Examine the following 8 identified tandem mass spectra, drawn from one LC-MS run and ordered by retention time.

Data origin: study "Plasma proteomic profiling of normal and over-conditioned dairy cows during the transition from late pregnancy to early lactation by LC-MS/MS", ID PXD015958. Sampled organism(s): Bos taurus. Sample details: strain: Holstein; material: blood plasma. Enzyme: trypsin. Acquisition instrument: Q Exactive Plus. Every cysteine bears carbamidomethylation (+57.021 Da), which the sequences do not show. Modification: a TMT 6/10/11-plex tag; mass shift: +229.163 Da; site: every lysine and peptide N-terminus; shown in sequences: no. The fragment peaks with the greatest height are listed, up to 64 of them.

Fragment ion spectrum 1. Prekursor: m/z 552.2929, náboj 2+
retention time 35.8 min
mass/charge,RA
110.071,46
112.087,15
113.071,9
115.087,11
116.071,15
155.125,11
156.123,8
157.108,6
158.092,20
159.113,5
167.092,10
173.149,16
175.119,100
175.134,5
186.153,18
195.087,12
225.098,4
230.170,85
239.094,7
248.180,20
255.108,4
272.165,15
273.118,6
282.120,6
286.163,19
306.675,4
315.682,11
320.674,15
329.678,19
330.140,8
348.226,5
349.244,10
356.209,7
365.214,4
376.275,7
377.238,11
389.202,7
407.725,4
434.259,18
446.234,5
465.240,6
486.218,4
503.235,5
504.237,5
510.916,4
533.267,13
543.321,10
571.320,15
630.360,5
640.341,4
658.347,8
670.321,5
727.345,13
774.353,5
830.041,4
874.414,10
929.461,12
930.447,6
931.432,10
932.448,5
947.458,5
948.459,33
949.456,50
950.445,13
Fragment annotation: y1 +R 175.119, y4 +VGD 446.234, y5 +S 533.267, y6 +H 670.321, y7 +G 727.345, b1 +F 377.238, b2 +G 434.259, b3 +H 571.320, b4 +S 658.347, b4^2 329.678, b6^2 +VG 407.725, b7 +D 929.461, b7^2 465.240, y1-H2O 157.108, y1-NH3 158.092, y2-NH3 273.118, y3-NH3 330.140, b4-H2O 640.341, b4-H2O^2 320.674, a1 349.244, a3 543.321, internal GH-CO 167.092, internal GH 195.087, internal HS 225.098, internal GHS 282.120, imm. H 110.071, imm. R-NH3 112.087, intact tag 230.170
Peptide: FGHSVGDR, probability 99%
Mass error: -0.9 ppm
Matched intensity: 57%
Backbone bonds with an ion: 6 of 7
Taxon: Bos taurus

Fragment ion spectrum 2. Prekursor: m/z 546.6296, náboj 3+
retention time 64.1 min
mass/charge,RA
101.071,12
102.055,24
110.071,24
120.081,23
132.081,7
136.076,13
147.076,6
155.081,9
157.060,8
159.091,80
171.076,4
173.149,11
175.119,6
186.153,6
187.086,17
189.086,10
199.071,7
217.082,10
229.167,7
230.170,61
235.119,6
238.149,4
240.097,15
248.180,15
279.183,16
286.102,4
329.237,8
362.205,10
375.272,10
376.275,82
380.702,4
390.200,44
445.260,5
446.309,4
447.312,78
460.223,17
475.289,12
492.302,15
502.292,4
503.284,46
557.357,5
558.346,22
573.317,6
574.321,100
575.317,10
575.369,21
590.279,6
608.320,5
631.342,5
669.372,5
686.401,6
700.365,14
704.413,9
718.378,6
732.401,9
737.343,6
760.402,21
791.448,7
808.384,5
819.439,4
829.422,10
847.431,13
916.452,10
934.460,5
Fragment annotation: y1 +K 376.275, y2 +A 447.312, y3 +Q 575.369, y4 +E 704.413, y5 +S 791.448, b1 +C 390.200, b2 +L 503.284, b3 +A 574.321, b4 +W 760.402, b5 +S 847.431, b6 +S 934.460, y3-H2O 557.357, y3-NH3 558.346, y4-H2O 686.401, b5-H2O 829.422, b6-H2O 916.452, a1 362.205, a2 475.289, a4 732.401, precursor^2 819.439, internal SE-CO 189.086, internal SE-H2O 199.071, internal SE 217.082, imm. Q 101.071, imm. E 102.055, imm. W 159.091, intact tag 230.170
Peptide: CLAWSSEQAK, probability 99%
Mass error: +1.3 ppm
Matched intensity: 68%
Backbone bonds with an ion: 9 of 9
Taxon: Bos taurus

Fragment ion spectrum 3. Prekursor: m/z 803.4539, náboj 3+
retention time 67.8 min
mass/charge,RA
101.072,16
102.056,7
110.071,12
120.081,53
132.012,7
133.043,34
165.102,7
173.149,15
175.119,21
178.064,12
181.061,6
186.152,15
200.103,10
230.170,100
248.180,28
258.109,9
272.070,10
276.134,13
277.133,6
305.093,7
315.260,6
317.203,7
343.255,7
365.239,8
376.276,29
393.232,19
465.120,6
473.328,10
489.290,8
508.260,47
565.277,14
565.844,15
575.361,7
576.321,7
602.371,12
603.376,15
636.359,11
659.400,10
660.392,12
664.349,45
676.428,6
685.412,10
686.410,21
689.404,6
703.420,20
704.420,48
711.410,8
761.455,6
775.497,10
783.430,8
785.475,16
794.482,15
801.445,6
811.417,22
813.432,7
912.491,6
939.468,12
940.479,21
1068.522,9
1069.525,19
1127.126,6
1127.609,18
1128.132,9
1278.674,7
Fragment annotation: y1 +R 175.119, y5 575.361, y7 +PE 801.445, y11 1278.674, b1 +L 343.255, b6^2 565.844, b8^2 +QY 711.410, y7-H2O 783.430, a1 315.260, imm. Q 101.072, imm. E 102.056, intact tag 230.170
Peptide: LSVEKDQYVSPETVTVR, probability 90%
Mass error: +1.4 ppm
Matched intensity: 21%
Backbone bonds with an ion: 6 of 16
Taxon: Bos taurus

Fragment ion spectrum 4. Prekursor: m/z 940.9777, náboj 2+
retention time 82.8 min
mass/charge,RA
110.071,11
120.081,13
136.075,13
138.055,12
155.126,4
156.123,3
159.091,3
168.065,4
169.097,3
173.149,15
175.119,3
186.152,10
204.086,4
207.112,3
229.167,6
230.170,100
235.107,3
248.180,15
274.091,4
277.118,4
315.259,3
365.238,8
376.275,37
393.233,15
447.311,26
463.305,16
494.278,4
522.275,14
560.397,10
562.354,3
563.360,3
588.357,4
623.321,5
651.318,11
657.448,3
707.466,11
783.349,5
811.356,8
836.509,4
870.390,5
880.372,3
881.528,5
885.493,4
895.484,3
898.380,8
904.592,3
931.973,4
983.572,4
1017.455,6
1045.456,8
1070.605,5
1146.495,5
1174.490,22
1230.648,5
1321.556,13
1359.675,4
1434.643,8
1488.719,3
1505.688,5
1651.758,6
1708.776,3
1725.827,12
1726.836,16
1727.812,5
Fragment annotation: y1 +K 376.275, y2 +A 447.311, y3 +I 560.397, y4 +F 707.466, y5 +E 836.509, y6 +F 983.572, y7 +S 1070.605, y8 +C 1230.648, y9 +E 1359.675, y10 +E 1488.719, b1 +Y 393.233, b2 +E 522.275, b3 +E 651.318, b4 +C 811.356, b5 +S 898.380, b6 +F 1045.456, b7 +E 1174.490, b8 +F 1321.556, b9 +I 1434.643, b10 +A 1505.688, b5-H2O 880.372, a1 365.238, a2 494.278, a3 623.321, a4 783.349, a5 870.390, a6 1017.455, a7 1146.495, precursor-H2O^2 931.973, internal SF-CO 207.112, internal SF 235.107, internal FE 277.118, imm. F 120.081, imm. Y 136.075, intact tag 230.170
Peptide: YEECSFEFIAK, probability 99%
Mass error: -1.2 ppm
Matched intensity: 68%
Backbone bonds with an ion: 10 of 10
Taxon: Bos taurus

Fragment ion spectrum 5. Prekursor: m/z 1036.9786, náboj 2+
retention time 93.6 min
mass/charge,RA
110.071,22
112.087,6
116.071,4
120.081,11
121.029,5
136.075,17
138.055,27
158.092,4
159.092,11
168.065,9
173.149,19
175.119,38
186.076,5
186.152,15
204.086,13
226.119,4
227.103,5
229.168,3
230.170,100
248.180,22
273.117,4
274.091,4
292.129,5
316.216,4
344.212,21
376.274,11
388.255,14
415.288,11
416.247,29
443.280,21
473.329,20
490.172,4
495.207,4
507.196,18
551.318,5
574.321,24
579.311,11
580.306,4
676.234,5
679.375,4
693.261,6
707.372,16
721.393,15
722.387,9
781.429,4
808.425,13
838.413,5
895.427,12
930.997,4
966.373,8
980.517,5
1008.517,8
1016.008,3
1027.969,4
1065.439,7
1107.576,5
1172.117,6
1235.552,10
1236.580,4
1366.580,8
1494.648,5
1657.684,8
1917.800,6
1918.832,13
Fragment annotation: y1 +R 175.119, y4 +GCD 507.196, y6 +GE 693.261, y8 +SW 966.373, y9 +V 1065.439, y11 +GI 1235.552, y12 +M 1366.580, y13 +Q 1494.648, y14 +Y 1657.684, b1 +W 416.247, b2 +Y 579.311, b3 +Q 707.372, b4 +M 838.413, b5 +G 895.427, b6 +I 1008.517, b7 +V 1107.576, y1-NH3 158.092, y2-NH3 273.117, y4-NH3 490.172, y6-NH3 676.234, a1 388.255, a2 551.318, a3 679.375, a6 980.517, precursor-H2O^2 1027.969, imm. R-NH3 112.087, imm. Y 136.075, imm. W 159.092, intact tag 230.170
Peptide: WYQMGIVSWGEGCDR, probability 99%
Mass error: -1.0 ppm
Matched intensity: 50%
Backbone bonds with an ion: 10 of 14
Taxon: Bos taurus

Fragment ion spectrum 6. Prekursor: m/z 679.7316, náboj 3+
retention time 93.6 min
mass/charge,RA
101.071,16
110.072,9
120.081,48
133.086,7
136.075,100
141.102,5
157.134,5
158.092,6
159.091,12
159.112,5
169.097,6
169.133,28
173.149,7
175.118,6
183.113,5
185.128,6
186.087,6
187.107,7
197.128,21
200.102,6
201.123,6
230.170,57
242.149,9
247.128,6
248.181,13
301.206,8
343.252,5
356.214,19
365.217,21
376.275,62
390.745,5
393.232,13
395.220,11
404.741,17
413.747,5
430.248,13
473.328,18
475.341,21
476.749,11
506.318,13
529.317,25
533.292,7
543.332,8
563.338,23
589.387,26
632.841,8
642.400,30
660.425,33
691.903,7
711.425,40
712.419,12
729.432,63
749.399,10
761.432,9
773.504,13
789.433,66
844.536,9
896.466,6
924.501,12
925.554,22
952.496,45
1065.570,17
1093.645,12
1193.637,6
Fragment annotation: y1 +K 376.275, y2 +V 475.341, y3 +N 589.387, y4 +A 660.425, y5 +I 773.504, y6 +A 844.536, b1 +Y 393.232, b2 +L 506.318, b3 +G 563.338, b5 +PE 789.433, b6 +Y 952.496, b7 +L 1065.570, b8 +Q 1193.637, a5 761.432, a6 924.501, imm. Q 101.071, imm. Y 136.075, intact tag 230.170
Peptide: YLGPEYLQAIANVK, probability 99%
Mass error: +0.9 ppm
Matched intensity: 47%
Backbone bonds with an ion: 12 of 13

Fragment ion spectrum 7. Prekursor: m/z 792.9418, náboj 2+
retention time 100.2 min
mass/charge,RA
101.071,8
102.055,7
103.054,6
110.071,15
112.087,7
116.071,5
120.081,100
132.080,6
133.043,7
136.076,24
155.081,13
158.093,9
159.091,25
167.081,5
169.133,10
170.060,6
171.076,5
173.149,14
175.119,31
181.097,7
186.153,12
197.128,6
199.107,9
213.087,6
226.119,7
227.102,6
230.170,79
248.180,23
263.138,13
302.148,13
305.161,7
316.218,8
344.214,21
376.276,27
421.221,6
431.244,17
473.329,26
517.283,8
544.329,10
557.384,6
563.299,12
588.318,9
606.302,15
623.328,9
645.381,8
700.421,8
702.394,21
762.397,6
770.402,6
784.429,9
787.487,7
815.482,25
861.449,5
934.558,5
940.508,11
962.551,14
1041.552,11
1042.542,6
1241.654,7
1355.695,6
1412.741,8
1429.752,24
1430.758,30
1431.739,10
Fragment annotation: y1 +R 175.119, y5 623.328, y6 +F 770.402, y8 +GL 940.508, y9 +T 1041.552, y11 +SL 1241.654, b1 +N 344.214, b2 +S 431.244, b3 +L 544.329, b4 +T 645.381, b5 +G 702.394, b6 +L 815.482, b7 +F 962.551, y1-NH3 158.093, y2-NH3 305.161, y5-NH3 606.302, a1 316.218, a6 787.487, a7 934.558, precursor-NH3^2 784.429, internal FPG 302.148, imm. R-NH3 112.087, imm. F 120.081, intact tag 230.170
Peptide: NSLTGLFPGFFR, probability 99%
Mass error: +1.7 ppm
Matched intensity: 51%
Backbone bonds with an ion: 8 of 11
Taxon: Bos taurus

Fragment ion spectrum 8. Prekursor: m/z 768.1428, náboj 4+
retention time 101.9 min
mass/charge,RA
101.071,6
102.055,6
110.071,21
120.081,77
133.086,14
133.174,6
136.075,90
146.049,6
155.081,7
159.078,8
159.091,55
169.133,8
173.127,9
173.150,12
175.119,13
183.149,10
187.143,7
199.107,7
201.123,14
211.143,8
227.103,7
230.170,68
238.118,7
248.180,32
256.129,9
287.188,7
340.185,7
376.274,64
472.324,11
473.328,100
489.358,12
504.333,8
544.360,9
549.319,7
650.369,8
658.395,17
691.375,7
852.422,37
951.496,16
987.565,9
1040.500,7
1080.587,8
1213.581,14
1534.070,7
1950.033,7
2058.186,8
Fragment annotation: y1 +K 376.274, y2 +P 473.328, b1 +G 287.188, b3 +VY 549.319, b4 +T 650.369, b6 +SD 852.422, b7 +V 951.496, b9 +FD 1213.581, internal PG 155.081, internal TV-CO 173.127, internal TP 199.107, internal TV 201.123, internal PGT-H2O 238.118, internal PGT 256.129, imm. Q 101.071, imm. E 102.055, imm. F 120.081, imm. Y 136.075, intact tag 230.170
Peptide: GVYTSDVFDLFPGTYQTVEM[Oxidation]TPK, probability 85%; or GVYTSDVFDLFP[Oxidation]GTYQTVEMTPK, probability 5%
The doubt is over which residue is modified.
Mass error: -1.2 ppm
Matched intensity: 63%
Backbone bonds with an ion: 8 of 22
Taxon: Bos taurus